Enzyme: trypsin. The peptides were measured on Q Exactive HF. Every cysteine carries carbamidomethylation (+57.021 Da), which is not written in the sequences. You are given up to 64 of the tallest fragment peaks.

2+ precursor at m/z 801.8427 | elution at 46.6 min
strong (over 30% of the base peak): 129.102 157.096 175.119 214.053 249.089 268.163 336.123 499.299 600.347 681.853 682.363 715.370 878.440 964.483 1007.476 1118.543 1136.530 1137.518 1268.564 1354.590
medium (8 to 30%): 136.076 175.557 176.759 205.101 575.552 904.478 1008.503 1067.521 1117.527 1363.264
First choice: TM[Oxidation]SMEEYDTPNLR (0.99)
PTMs: oxidation on M2
Formula: C65H103N17O26S2
Calculated monoisotopic mass: 1601.6702 Da
Intensity explained: 49%
Observed mass: 1601.671 Da
Order taken from the database: T1-M2, P10-L12
Fragment annotation: y1 at 175.119; y4 at 499.299; y5 at 600.347; y6 at 715.370; y7 at 878.440; y8 at 1007.476; y9 at 1136.530; y11 at 1354.590; b2 at 249.089; b3 at 336.123; Imm-Y at 136.076